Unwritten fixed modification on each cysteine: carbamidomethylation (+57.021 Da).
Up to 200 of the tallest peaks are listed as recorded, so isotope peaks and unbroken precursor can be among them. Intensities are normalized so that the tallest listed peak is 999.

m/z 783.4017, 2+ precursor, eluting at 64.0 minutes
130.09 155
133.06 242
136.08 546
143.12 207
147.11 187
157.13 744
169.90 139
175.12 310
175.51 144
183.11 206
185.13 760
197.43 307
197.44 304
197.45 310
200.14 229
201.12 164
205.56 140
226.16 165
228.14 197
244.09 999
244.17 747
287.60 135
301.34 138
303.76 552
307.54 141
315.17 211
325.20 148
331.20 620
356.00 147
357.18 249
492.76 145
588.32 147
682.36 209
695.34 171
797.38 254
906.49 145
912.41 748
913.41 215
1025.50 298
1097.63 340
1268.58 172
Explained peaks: 147.11 y1, 244.17 y2, 331.20 y3, 682.36 y6, 797.38 y7, 912.41 y8, 1025.50 y9, 1268.58 y11, 185.13 b2, 130.09 y1-NH3, 226.16 y2-H2O, 157.13 a2, 244.09 DQ internal, 357.18 IDQ internal, 913.41 y8 iso1
Top hit: LAIDQIDN[+0.9840]GFFSPK
Match probability: 99%
Calculated mass: 1564.7773 Da
Share of listed intensity explained: 53%
Cleavages seen: 9 of 13
Stretches of unproven order: L1-A2, D4-Q5, G9-F11

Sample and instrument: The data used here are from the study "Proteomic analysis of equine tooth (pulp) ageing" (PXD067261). Sample from Equus caballus. The sample: material: dental pulp of cheek tooth; extract: guanidine hydrochloride extract. Enzyme: trypsin. These spectra were measured on Q Exactive HF.